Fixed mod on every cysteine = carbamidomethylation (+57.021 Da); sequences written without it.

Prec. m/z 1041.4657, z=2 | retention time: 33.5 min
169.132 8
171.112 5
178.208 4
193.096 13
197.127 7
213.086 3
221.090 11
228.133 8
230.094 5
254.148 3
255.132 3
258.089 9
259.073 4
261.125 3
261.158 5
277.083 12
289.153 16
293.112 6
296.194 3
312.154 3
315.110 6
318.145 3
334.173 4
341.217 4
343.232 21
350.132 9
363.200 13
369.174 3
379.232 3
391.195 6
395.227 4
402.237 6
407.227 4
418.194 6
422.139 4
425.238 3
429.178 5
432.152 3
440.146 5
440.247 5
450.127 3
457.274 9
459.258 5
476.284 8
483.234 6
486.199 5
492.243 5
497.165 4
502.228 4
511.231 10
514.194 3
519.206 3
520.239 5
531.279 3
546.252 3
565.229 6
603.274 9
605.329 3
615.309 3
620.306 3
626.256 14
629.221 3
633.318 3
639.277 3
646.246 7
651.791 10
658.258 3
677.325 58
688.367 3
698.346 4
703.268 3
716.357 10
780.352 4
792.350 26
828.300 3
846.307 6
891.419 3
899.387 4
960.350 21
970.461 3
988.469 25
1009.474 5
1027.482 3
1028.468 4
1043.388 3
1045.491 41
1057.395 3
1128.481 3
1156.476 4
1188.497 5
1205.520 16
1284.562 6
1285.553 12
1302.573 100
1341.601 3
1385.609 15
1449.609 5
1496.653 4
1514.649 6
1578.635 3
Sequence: LGLGYEM[Oxidation]PCGPVDGM[Dioxidation]NPVK
How sure: 90%
Modified residues: oxidation on M7 and dioxidation on M15; Monoisotopic mass: 2080.9268 Da; Error: -4.8 ppm; Explained intensity: 72%; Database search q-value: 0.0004; Observed mass: 2080.917 Da; Order not shown by the fragments: L1-G2, L3-G4, Y5-E6, P17-K19
Matched peaks: 169.132 is internal-PV-CO, 171.112 is b2, 193.096 is internal-GY-CO, 197.127 is internal-PV, 221.090 is internal-GY, 228.133 is internal-GLG, 230.094 is internal-PC-CO, 254.148 is internal-GPV, 258.089 is internal-PC, 259.073 is internal-EM[Oxidation]-H2O, 277.083 is internal-EM[Oxidation], 293.112 is internal-YE, 312.154 is internal-PVD, 315.110 is internal-PCG, 334.173 is internal-LGY, 341.217 is b4, 343.232 is y3, 350.132 is internal-GYE, 369.174 is internal-GPVD, 391.195 is internal-GLGY, 422.139 is internal-YEM[Oxidation]-H2O, 432.152 is internal-GM[Dioxidation]NP, 440.146 is internal-YEM[Oxidation], 440.247 is y4-NH3, 450.127 is internal-DGM[Dioxidation]N, 457.274 is y4, 497.165 is internal-GYEM[Oxidation], 511.231 is internal-PCGPV, 605.329 is a6, 615.309 is b6-H2O, 620.306 is y5, 626.256 is internal-PCGPVD, 633.318 is b6, 646.246 is internal-PVDGM[Dioxidation]N, 651.791 is y12++, 677.325 is y6, 716.357 is b7-CH4SO, 780.352 is b7, 792.350 is y7, 891.419 is y8, 970.461 is y9-H2O, 988.469 is y9, 1027.482 is y10-H2O, 1028.468 is y10-NH3, 1045.491 is y10, 1188.497 is y11-NH3, 1205.520 is y11, 1284.562 is y12-H2O, 1285.553 is y12-NH3, 1302.573 is y12, 1341.601 is b13-CH4SO, 1385.609 is y13-CH4SO, 1449.609 is y13, 1514.649 is y14-CH4SO

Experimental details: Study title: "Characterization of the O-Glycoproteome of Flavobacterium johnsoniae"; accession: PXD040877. The specimen is from Flavobacterium johnsoniae UW101. Sample conditions: strain: UW101; material: soluble fraction; extract: SDS-PAGE gel bands, trypsin digest. Proteins were digested with trypsin. Mass spectrometer: Orbitrap Fusion Lumos.